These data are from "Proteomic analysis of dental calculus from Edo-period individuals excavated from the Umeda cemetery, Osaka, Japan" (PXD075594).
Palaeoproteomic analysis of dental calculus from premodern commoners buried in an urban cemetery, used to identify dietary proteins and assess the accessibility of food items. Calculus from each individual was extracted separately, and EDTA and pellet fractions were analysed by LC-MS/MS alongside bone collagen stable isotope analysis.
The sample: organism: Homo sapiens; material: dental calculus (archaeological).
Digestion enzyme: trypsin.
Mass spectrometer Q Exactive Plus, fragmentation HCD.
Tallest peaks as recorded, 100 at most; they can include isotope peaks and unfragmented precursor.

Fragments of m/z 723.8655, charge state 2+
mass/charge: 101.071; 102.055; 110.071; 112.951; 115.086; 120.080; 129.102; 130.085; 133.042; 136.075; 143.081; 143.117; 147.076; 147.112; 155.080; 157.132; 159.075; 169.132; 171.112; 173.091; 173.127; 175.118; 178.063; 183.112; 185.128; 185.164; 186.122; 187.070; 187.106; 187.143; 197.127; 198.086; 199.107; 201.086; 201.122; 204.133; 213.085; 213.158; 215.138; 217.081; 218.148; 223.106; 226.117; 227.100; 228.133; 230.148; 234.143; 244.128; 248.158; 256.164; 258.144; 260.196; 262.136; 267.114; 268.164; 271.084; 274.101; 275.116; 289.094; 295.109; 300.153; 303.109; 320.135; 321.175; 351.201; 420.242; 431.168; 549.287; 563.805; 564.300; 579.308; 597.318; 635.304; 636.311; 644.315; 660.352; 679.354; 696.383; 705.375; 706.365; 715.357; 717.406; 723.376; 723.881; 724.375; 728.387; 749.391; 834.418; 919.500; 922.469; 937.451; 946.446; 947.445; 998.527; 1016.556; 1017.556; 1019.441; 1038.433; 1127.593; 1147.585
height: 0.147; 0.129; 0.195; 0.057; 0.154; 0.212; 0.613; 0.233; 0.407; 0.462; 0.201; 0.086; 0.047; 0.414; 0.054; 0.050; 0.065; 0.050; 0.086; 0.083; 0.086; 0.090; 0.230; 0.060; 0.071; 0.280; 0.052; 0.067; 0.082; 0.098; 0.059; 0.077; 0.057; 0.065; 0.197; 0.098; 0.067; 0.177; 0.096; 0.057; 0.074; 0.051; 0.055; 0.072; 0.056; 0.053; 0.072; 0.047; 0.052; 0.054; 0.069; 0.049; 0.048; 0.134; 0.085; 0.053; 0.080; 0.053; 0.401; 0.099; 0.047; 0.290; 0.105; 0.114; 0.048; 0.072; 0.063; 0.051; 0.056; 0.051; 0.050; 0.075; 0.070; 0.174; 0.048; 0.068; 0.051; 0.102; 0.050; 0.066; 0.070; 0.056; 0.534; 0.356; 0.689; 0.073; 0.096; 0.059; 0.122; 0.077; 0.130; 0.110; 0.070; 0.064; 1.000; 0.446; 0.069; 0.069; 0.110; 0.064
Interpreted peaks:
1016.556  y10
129.102  y1-H2O
1017.556  y10 13C
147.112  y1
133.042  imm(C(cam))
303.109  b3
130.085  y1-NH3
143.081  b2
636.311  y6
115.086  a2
101.071  imm(Q)
102.055  imm(E)
919.500  y9
321.175  y3
1127.593  y11-NH3
749.391  y7
268.164  int. PGL
597.318  int. PGLLSE
420.242  y4
234.143  y2
431.168  b4
563.805  y11-H2O 2+
275.116  a3
549.287  y5
644.315  y12-NH3 2+
Top candidate: AAC(+57.02)QPGLLSEVSSK
Confidence: near certain, 99%
Molecular formula: C60H103N17O22S | Theoretical neutral mass: 1445.7184 Da | Error: -1.4 ppm | Share of listed intensity explained: 39% | Bonds covered: 11 of 13 | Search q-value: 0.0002 | Observed mass: 1445.716 Da